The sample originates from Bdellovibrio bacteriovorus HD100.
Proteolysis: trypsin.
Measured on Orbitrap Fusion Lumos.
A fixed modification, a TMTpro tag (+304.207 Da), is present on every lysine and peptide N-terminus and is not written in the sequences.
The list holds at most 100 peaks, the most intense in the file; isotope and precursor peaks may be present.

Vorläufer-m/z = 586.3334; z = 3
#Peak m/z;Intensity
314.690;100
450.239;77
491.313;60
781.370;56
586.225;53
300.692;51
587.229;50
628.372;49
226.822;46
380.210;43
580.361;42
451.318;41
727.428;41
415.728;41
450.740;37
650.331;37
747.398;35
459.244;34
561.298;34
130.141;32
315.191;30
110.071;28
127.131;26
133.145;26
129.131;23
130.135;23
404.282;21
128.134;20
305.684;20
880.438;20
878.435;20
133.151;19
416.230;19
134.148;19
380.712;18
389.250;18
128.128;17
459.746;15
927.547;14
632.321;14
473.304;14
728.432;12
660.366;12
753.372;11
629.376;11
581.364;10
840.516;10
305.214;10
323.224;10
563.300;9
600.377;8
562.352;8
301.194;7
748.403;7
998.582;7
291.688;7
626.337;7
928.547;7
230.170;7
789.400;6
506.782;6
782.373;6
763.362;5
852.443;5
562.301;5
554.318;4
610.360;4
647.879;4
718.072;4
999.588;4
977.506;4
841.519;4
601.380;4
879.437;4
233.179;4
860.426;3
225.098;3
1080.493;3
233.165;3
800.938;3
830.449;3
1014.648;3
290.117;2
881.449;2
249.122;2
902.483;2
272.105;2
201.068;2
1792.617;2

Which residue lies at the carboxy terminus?
That is lysine (K).

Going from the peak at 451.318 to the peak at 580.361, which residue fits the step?
Difference 129.043, in line with glutamate (E) (residue mass 129.043).

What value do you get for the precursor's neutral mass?
Neutral mass: 1755.978 Da; formula: (m/z − 1.00728) × 3.

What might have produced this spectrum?
VSHMASLFEK (prob. 99%)

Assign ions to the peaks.
314.690: b3++
450.239: b6-H2O++
491.313: b2+
628.372: b3+
380.210: b4++
580.361: y2+
451.318: y1+
727.428: y3+
415.728: b5++
450.740: b6-H2O++ iso1
459.244: b6++
130.141: tag reporter
315.191: b3++ iso1
110.071: imm. H
127.131: tag reporter
133.145: tag reporter
129.131: tag reporter
130.135: tag reporter
404.282: b1+
128.134: tag reporter
305.684: b3-H2O++
133.151: tag reporter
416.230: b5++ iso1
134.148: tag reporter
380.712: b4++ iso1
128.128: tag reporter
459.746: b6++ iso1
927.547: y5+
473.304: b2-H2O+
728.432: y3+ iso1
629.376: b3+ iso1
581.364: y2+ iso1
840.516: y4+
305.214: cleaved tag
600.377: a3+
562.352: y2-H2O+
998.582: y6+
928.547: y5+ iso1
506.782: b7-H2O++
610.360: b3-H2O+
999.588: y6+ iso1
841.519: y4+ iso1
601.380: a3+ iso1
225.098: internal SH
830.449: b5+
290.117: internal MAS
272.105: internal MAS-H2O
Further peaks fit a co-eluting peptide: EESMVMSVGDTLR (3+), giving y3+ 389.250, y5+ 561.298, b2+ 563.300, b3+ 650.331, y6+ 660.366, y7+ 747.398, b4+ 781.370, y8+ 878.435, b5+ 880.438, y9+ 977.506